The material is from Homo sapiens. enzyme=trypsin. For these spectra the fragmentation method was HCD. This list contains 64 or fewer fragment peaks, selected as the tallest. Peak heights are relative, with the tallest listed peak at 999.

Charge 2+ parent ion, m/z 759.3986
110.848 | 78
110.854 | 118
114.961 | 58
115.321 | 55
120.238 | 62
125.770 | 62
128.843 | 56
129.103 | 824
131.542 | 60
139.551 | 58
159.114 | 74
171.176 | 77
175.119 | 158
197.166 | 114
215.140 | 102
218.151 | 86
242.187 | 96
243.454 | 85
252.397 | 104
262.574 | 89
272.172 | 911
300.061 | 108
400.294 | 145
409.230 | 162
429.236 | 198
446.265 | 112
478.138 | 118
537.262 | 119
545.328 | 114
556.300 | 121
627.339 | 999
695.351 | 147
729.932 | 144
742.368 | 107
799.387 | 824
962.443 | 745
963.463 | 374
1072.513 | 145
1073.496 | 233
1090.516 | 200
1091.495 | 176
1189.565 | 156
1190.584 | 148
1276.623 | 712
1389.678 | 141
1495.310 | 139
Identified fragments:
* 175.119 = y1 +R
* 272.172 = y2 +P
* 409.230 = y3 +H
* 556.300 = y4 +F
* 627.339 = y5 +A
* 742.368 = y6 +D
* 799.387 = y7 +G
* 962.443 = y8 +Y
* 1090.516 = y9 +Q
* 1189.565 = y10 +V
* 1276.623 = y11 +S
* 1389.678 = y12 +I
* 695.351 = y12^2
* 242.187 = b2 +KI
* 1072.513 = y9-H2O
* 1073.496 = y9-NH3
First choice: KISVQYGDAFHPR
Match probability: 0.99
Other contenders: nothing close
Mods: none
Formula: C69H104N20O19
Calculated monoisotopic mass: 1516.7787 Da
Error: +2.6 ppm
Intensity explained: 59%
Bond coverage: 12 of 12
From protein: GTP-binding protein Rhes (RASD2, Q96D21)
Taxon: Homo sapiens
Precursor neutral mass: 1516.783 Da
Residues whose order the peaks leave open: none